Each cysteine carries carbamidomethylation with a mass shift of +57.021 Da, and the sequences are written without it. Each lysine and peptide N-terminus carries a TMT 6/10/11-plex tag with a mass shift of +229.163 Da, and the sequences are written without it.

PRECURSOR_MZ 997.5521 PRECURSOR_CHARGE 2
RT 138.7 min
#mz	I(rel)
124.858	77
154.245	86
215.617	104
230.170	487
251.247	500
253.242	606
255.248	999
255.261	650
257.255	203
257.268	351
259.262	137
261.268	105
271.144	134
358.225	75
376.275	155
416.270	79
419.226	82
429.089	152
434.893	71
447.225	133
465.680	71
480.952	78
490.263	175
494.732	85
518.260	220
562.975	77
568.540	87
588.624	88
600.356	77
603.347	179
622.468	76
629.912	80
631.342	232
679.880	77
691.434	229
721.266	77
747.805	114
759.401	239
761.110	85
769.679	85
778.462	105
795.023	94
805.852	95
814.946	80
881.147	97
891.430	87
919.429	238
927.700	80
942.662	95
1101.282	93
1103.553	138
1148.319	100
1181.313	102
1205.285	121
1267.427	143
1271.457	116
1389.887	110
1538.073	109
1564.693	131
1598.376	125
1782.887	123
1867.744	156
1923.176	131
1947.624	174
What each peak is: 376.275 = y1; 691.434 = y4; 778.462 = y5; 447.225 = b2; 518.260 = b3; 631.342 = b4; 759.401 = b5; 919.429 = b6; 1103.553 = b8; 419.226 = a2; 490.263 = a3; 603.347 = a4; 230.170 = whole tag
Proposed peptide: GCALQCAILSPAFK [99%]
Mods: only the fixed ones
Molecular formula: C83[13C]8H150N20[15N]2O23S2
Precursor mass error: +0.1 ppm
Share of listed intensity explained: 25%
Bonds covered: 9 of 13
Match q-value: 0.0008
Observed mass: 1993.090 Da

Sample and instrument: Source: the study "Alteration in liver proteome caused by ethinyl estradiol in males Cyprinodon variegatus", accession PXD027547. This one is from Cyprinodon variegatus. Experimental condition: run type: fraction series; material: liver; sex: male; TMT mix: 5 ethinyl estradiol 100 ng/L pools and 5 solvent control (DMSO) pools; time: 7 days exposure. Enzymatic digestion was performed using trypsin. Data acquired on LTQ Orbitrap Elite.